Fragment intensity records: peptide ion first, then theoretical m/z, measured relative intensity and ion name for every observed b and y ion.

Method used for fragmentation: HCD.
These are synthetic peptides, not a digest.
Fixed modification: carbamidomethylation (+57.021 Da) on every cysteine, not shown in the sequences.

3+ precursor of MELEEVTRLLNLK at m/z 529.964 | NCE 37
* 147.113=5601 "y(1)"
* 260.197=3501 "y(2)"
* 261.090=7900 "b(2)"
* 374.174=400 "b(3)"
* 374.240=2400 "y(3)"
* 478.816=1700 "y(8)++"
* 487.324=800 "y(4)"
* 543.338=3301 "y(9)++"
* 600.408=700 "y(5)"
* 607.859=5298 "y(10)++"
* 664.401=10000 "y(11)++"
* 728.922=4500 "y(12)++"
* 756.509=900 "y(6)"
* 857.557=3301 "y(7)"
* 956.625=2600 "y(8)"
* 1085.668=4600 "y(9)"
* 1214.710=3000 "y(10)"

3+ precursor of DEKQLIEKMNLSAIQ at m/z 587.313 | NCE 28
* 147.076=10000 "y(1)"
* 245.077=300 "b(2)"
* 260.160=1700 "y(2)"
* 373.172=300 "b(3)"
* 501.230=400 "b(4)"
* 614.314=1100 "b(5)"
* 615.313=800 "b(10)++"
* 671.855=600 "b(11)++"
* 715.371=600 "b(12)++"
* 727.398=1400 "b(6)"
* 750.890=3101 "b(13)++"
* 758.432=400 "y(13)++"
* 776.397=100 "y(7)"
* 807.432=1100 "b(14)++"
* 856.441=500 "b(7)"
* 984.536=200 "b(8)"

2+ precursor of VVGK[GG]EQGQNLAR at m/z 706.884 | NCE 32
* 175.119=1300 "y(1)"
* 199.144=1600 "b(2)"
* 246.156=1500 "y(2)"
* 256.166=200 "b(3)"
* 359.240=800 "y(3)"
* 473.283=1600 "y(4)"
* 498.303=900 "b(4)"
* 579.305=2000 "y(9)++"
* 584.309=200 "b(10)++"
* 601.342=900 "y(5)"
* 607.815=3601 "y(10)++"
* 627.346=600 "b(5)"
* 657.350=1600 "y(11)++"
* 658.363=5801 "y(6)"
* 755.405=400 "b(6)"
* 786.422=6201 "y(7)"
* 915.464=10000 "y(8)"
* 940.485=100 "b(8)"
* 1157.602=900 "y(9)"
* 1214.624=6802 "y(10)"
* 1313.692=200 "y(11)"

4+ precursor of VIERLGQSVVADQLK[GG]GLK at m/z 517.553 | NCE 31
* 147.113=4399 "y(1)"
* 159.113=1400 "y(3)++"
* 213.160=3999 "b(2)"
* 260.197=1100 "y(2)"
* 317.218=6099 "y(3)"
* 336.724=500 "y(5)++"
* 398.737=700 "b(7)++"
* 400.753=500 "y(6)++"
* 442.253=2800 "b(8)++"
* 458.267=1300 "y(7)++"
* 491.788=1801 "b(9)++"
* 493.785=2400 "y(8)++"
* 498.303=300 "b(4)"
* 541.322=1700 "b(10)++"
* 543.319=3201 "y(9)++"
* 559.356=10000 "y(4)"
* 576.840=500 "b(11)++"
* 611.388=400 "b(5)"
* 619.018=1899 "y(16)+++"
* 634.354=500 "b(12)++"
* 636.370=400 "y(11)++"
* 656.713=1100 "y(17)+++"
* 668.409=800 "b(6)"
* 672.440=5298 "y(5)"
* 698.383=700 "b(13)++"
* 785.452=800 "y(14)++"
* 796.468=1700 "b(7)"
* 800.499=2500 "y(6)"
* 883.500=5698 "b(8)"
* 915.526=5000 "y(7)"
* 982.568=4099 "b(9)"
* 984.565=900 "y(17)++"
* 986.563=7500 "y(8)"
* 1081.636=1100 "b(10)"
* 1085.631=3501 "y(9)"